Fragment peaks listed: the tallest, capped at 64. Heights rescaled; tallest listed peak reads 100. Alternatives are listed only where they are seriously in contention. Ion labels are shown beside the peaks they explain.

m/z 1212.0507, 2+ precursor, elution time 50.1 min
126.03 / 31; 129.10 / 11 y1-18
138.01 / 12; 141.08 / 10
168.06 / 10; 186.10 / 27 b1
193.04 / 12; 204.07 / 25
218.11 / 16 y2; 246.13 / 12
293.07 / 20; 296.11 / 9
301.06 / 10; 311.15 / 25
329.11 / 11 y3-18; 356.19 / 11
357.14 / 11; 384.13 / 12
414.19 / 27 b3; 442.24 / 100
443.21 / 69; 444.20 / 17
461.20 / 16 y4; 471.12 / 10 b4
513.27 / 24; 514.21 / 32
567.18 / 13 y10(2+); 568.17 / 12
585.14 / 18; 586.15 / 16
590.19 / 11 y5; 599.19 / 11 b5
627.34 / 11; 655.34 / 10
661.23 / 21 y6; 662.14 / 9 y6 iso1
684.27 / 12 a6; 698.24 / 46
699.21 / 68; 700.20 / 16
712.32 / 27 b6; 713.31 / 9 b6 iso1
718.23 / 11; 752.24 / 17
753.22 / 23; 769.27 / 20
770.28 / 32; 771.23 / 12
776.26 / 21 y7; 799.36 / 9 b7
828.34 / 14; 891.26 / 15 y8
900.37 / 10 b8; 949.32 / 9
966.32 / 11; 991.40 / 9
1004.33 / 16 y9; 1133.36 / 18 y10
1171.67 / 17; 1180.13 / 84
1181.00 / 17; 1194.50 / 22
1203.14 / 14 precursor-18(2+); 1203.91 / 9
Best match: [Carbamidomethyl]-KLDGQISTM[Oxidation]QDELDDAENEAK - 0.75; else K[Carbamidomethyl]LDGQISTM[Oxidation]QDELDDAENEAK - 0.05; else KLD[Carbamidomethyl]GQISTM[Oxidation]QDELDDAENEAK - 0.05
Too few site-determining ions to place the modification firmly.

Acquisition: Organism(s): Exaiptasia diaphana. Recorded for this sample: material: host tissue fraction (symbionts removed). Protease: trypsin. The instrument was Orbitrap Fusion Lumos, and the fragmentation method was HCD. Fragment m/z values are accurate only to about 0.5.